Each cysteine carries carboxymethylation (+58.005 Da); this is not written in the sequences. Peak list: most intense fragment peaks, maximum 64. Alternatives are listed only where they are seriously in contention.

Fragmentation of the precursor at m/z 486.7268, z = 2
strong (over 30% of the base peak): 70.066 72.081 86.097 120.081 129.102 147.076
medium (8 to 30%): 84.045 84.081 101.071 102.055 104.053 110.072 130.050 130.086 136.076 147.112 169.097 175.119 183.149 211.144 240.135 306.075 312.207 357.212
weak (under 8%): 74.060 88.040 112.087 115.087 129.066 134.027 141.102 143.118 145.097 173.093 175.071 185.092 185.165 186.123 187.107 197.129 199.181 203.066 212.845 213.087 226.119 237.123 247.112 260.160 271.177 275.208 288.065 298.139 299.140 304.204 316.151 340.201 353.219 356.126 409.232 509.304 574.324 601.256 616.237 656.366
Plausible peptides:
- CSGAPAAPLQ (prob. 45%)
Explained peaks: imm P = 70.066, imm Q-NH3 = 84.045, imm L/I = 86.097, imm Q = 101.071, y1-H2O = 129.066, y1-NH3 = 130.050, a1 = 134.027, y1 = 147.076, GAP internal = 226.119, APA internal = 240.135, y2 = 260.160, b3-H2O = 288.065, b3 = 306.075, AAPL internal = 353.219, y3 = 357.212, b7 = 616.237

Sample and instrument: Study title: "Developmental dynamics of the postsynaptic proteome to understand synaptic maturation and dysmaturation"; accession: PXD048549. Species listed for the study: Callithrix jacchus and Mus musculus. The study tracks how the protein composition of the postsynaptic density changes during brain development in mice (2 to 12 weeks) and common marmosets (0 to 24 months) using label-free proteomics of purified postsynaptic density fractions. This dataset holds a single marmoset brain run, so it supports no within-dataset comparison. Postsynaptic density purified by differential and sucrose gradient centrifugation; reduction, carboxymethylation, desalting, trypsin digestion; nano-LC C18 250 min gradient on Q Exactive HF-X, positive mode, top-10 data-dependent acquisition, label-free quantification. Digestion: trypsin. These are HCD spectra acquired on Q Exactive HF-X.